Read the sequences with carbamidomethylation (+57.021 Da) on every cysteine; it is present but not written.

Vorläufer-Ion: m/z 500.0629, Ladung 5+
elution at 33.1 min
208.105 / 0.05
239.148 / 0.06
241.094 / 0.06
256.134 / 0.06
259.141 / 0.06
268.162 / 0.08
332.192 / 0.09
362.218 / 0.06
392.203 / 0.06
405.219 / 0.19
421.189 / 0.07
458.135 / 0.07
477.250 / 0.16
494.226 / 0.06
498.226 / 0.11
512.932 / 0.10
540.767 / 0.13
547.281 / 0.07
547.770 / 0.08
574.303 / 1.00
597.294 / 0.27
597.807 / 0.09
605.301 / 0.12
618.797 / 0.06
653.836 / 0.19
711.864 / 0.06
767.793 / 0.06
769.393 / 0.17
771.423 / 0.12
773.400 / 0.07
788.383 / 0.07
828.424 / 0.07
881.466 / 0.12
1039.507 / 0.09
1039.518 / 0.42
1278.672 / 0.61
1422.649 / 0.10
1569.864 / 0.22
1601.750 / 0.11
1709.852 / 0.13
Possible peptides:
  VVSHAAHAHEPGLFTTAPVPAMQK, 0.90
Mods: none
Error: +1.5 ppm
Explained intensity: 37%
Bonds covered: 7 of 23
Taxon: Caulobacter vibrioides
Measured neutral mass: 2495.278 Da
Peak assignments: b(3)-H2O+ = 268.162, b(4)-H2O+ = 405.219, y(4)+ = 477.250, y(5)+ = 574.303, b(12)++ = 597.294, b(13)++ = 653.836, b(8)+ = 773.400, b(16)++ = 828.424, b(10)+ = 1039.507

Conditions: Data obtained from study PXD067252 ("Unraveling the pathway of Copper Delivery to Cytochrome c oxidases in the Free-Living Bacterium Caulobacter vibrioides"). The analysed material came from Caulobacter vibrioides NA1000. Conditions of this sample: strain: NA1000; material: whole cells. The enzyme used for digestion was trypsin. Mass spectrometer used: timsTOF Pro.